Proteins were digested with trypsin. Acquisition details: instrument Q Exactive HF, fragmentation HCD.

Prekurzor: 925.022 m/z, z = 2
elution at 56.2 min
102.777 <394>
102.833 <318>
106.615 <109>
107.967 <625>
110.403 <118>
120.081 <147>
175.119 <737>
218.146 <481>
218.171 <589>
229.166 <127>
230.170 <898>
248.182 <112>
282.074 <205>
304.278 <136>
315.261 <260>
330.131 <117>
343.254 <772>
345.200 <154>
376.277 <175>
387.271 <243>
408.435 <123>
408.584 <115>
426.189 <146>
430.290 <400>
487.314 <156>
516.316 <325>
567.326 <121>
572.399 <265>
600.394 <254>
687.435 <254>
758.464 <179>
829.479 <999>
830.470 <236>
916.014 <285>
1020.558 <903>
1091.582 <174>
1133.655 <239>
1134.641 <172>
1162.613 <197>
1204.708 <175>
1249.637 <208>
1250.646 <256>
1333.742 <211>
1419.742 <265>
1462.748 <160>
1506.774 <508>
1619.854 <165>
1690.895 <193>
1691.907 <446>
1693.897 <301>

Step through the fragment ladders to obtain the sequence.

In neutral form, the 2+ precursor at m/z 925.022 has a mass of 1848.029 Da.

Series: y; read from: C-terminus; start: water plus a proton (19.018):
y1 175.119: +156.101 = R
y3 387.271: +212.152 = perhaps L/I + V (order unknown)
y4 516.316: +129.045 = E
y? 829.479: +313.163 = a stretch that the mass alone does not identify
y? 1091.582: +262.103 = perhaps D + F (order unknown)
y? 1162.613: +71.031 = A
y? 1249.637: +87.024 = S
y? 1419.742: +170.105 = perhaps A + V, or G + L/I (order unknown)
y? 1506.774: +87.032 = S
Gap between the last y ion and the whole peptide (MH+): 342.26 = L/I with the terminal +229.16

b ladder from the N-terminus, baseline proton = 1.007:
b1 343.254: +342.247 = L/I with the terminal +229.16
b2 430.290: +87.036 = S
b3 487.314: +57.024 = G
b4 600.394: +113.080 = L/I
b5 687.435: +87.041 = S
b6 758.464: +71.029 = A
b8 1020.558: +262.094 = perhaps D + F, or M + M (order unknown)
b9 1133.655: +113.097 = L/I
b11 1333.742: +200.087 = perhaps A + E (order unknown)

Partial sequence: (tmt)-LSGLSA<gap 262.094>L<gap 200.087>E<gap 212.152>R. L = Leu or Ile.

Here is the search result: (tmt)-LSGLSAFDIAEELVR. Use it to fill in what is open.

262.094 Da is FD, whose residues add up to 262.095.
200.087 Da is AE, whose residues add up to 200.080.
212.152 Da is LV, whose residues add up to 212.152.
Its calculated mass is 1848.020 Da, and the precursor gives 1848.029.

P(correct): 0.99
Marked peaks: 120.081 = Imm-F, 175.119 = y1, 230.170 = whole tag, 315.261 = a1, 330.131 = internal AEE, 343.254 = b1, 387.271 = y3, 430.290 = b2, 487.314 = b3, 516.316 = y4, 572.399 = a4, 600.394 = b4, 687.435 = b5, 758.464 = b6, 829.479 = y7, 916.014 = precursor-H2O++, 1020.558 = b8, 1091.582 = y9, 1133.655 = b9, 1162.613 = y10, 1249.637 = y11, 1250.646 = y11 13C, 1333.742 = b11, 1419.742 = y13, 1462.748 = b12, 1506.774 = y14